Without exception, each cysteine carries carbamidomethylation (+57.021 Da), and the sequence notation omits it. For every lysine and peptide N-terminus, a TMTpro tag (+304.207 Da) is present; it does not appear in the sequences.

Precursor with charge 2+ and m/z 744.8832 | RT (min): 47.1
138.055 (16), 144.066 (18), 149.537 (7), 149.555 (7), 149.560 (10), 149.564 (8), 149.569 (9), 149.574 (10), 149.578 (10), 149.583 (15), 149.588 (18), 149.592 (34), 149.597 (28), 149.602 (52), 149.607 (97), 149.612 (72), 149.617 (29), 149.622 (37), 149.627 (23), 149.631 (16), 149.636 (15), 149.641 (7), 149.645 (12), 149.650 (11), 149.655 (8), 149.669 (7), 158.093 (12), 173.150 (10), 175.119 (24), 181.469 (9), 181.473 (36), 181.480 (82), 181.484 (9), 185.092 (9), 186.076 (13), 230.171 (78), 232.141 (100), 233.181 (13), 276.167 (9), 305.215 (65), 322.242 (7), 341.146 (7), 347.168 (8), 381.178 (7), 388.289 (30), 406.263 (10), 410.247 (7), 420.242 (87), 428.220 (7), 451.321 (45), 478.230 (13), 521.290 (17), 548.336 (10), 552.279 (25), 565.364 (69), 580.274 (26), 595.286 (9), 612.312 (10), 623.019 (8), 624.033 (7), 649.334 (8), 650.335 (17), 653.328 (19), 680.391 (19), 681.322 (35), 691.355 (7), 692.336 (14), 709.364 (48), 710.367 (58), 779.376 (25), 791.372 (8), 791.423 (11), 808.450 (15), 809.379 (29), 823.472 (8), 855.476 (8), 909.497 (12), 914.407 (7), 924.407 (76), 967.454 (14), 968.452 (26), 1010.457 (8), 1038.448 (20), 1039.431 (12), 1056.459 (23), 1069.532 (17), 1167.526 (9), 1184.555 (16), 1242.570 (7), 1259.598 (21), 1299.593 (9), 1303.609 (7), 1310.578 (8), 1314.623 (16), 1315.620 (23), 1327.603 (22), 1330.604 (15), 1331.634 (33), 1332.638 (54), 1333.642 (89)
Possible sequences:
- DCTQDNK - 0.99
Precursor mass error: -1.1 ppm
Intensity explained: 26%
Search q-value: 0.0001
Source protein: Protein-tyrosine kinase 2-beta (Ptk2b, Q9QVP9)
Position in protein: 462-468
Protein's organism: Mus musculus
Residues the ladder does not order: none
Annotated peaks: y1 at 451.321 | y2 at 565.364 | y3 at 680.391 | y4 at 808.450 | y5 at 909.497 | y6 at 1069.532 | b1 at 420.242 | b2 at 580.274 | b3 at 681.322 | b4 at 809.379 | b5 at 924.407 | b6 at 1038.448 | y2-NH3 at 548.336 | y4-NH3 at 791.423 | b4-H2O at 791.372 | a2 at 552.279 | a3 at 653.328 | a6 at 1010.457 | intact tag at 305.215

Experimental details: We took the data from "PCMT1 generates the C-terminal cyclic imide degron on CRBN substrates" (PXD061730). Species in the dataset: Homo sapiens and Mus musculus. Urea lysis, reduction and alkylation, methanol-chloroform precipitation, Lys-C/trypsin digestion, TMTpro 16-plex labelling, high-pH reverse-phase fractionation into 20 pooled fractions, LC-MS/MS on an Orbitrap Eclipse. Experimental condition: run type: fraction series; material: hippocampus; tmt channels: wild type and Crbn knockout mice (4 each); fraction: 7. Proteolytic enzyme: trypsin. Measured on Orbitrap Eclipse (HCD).